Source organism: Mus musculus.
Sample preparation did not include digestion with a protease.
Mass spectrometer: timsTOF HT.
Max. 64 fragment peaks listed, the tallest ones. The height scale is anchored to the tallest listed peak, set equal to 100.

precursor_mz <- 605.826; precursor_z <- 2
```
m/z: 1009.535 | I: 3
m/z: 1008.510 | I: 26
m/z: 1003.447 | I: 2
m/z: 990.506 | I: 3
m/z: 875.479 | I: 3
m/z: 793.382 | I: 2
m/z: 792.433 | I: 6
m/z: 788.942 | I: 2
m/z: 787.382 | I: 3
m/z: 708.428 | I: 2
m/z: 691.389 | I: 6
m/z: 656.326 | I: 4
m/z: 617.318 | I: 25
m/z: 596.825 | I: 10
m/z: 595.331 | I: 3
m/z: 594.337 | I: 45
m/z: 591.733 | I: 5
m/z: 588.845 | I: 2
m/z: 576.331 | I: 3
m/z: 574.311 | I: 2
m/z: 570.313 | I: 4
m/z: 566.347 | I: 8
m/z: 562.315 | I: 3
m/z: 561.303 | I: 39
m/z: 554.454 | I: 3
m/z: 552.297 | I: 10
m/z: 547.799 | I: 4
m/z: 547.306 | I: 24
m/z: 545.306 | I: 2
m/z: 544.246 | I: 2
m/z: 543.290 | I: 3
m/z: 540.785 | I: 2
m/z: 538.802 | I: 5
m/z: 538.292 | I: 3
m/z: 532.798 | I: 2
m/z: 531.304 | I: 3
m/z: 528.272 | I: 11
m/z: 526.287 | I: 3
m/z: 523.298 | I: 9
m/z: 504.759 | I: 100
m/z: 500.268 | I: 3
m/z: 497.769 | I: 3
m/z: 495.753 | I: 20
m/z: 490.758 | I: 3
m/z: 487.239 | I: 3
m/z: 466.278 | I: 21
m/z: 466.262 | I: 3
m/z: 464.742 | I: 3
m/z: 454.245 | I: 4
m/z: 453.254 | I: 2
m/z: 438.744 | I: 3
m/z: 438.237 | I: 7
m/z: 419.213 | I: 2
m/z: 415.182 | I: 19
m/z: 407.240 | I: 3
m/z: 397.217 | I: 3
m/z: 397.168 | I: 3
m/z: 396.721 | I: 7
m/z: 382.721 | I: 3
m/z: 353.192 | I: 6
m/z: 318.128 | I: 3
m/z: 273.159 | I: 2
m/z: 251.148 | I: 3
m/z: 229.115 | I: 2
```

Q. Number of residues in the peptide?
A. 12 residues in total.

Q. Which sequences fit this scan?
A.
  SKHLGAPTTDLA (near certain, 99%)

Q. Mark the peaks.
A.
504.759	b10(2+)
594.337	b6
561.303	b11(2+)
1008.510	b10
617.318	y6
466.278	b4
495.753	b10-H2O(2+)
415.182	int PTTD
596.825	p-H2O(2+)
552.297	b11-H2O(2+)
523.298	b5
396.721	b8(2+)
438.237	b9-H2O(2+)
691.389	b7
353.192	b3
792.433	b8
318.128	int TTD
562.315	y11(2+)
576.331	b6-H2O
875.479	b9-H2O
251.148	int HL
990.506	b10-H2O
419.213	y4

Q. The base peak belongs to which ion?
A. Ion b10(2+) is the peak at m/z 504.759: the first 10 residues (SKHLGAPTTD), charge 2+.

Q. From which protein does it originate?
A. Signal-induced proliferation-associated protein 1 (Sipa1, P46062), residues 1026 to 1037.

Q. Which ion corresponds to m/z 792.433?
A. The signal at m/z 792.433 is annotated b8: the first 8 residues (SKHLGAPT), charge 1+.

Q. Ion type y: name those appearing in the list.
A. y4, y6 and y11.